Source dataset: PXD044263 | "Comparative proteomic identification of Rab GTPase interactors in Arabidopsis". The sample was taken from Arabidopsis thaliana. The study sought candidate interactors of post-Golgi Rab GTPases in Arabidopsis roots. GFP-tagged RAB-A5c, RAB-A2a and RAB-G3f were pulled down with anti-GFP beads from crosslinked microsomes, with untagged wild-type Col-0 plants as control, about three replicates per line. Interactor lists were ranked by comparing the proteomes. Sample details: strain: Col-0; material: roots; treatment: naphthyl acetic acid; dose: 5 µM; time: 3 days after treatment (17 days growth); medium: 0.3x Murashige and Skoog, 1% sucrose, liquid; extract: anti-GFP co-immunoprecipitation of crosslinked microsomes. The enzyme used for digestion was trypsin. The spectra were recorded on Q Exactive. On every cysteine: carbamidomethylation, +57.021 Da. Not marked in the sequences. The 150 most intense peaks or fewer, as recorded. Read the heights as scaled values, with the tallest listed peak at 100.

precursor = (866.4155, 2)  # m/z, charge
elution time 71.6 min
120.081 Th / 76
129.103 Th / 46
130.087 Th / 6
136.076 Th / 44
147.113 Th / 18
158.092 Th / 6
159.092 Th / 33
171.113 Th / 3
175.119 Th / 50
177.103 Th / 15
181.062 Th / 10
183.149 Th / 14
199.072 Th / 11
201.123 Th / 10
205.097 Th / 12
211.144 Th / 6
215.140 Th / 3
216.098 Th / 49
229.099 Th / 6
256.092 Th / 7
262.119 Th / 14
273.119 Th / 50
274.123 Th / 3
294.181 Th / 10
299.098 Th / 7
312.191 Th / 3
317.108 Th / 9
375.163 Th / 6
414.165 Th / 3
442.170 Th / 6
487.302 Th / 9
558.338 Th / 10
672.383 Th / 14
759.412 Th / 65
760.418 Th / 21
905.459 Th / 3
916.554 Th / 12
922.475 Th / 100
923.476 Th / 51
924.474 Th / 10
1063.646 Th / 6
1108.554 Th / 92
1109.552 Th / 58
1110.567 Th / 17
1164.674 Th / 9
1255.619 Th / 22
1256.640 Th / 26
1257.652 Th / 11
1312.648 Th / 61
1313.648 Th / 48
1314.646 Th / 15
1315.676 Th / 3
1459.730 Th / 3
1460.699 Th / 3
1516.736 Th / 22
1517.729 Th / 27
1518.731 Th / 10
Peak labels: 120.081 is imm F | 136.076 is imm Y | 158.092 is y1-NH3 | 159.092 is imm W | 175.119 is y1 | 177.103 is int(GF-CO) | 199.072 is b2-NH3 | 205.097 is int(GF) | 216.098 is b2 | 256.092 is b3-NH3 | 262.119 is int(GFG) | 273.119 is b3 | 274.123 is b3 13C | 487.302 is y4 | 558.338 is y5 | 672.383 is y6 | 759.412 is y7 | 760.418 is y7 13C | 905.459 is y8-NH3 | 922.475 is y8 | 923.476 is y8 13C | 924.474 is y8 13C2 | 1108.554 is y9 | 1109.552 is y9 13C | 1255.619 is y10 | 1312.648 is y11 | 1313.648 is y11 13C | 1314.646 is y11 13C2 | 1516.736 is y13 | 1517.729 is y13 13C | 1518.731 is y13 13C2
Sequence: SQGFGFWYSNAAQLR (99%)
Calculated mass: 1730.8165 Da | Matched intensity: 80% | Backbone bonds with an ion: 11 of 14 | Measured neutral mass: 1730.816 Da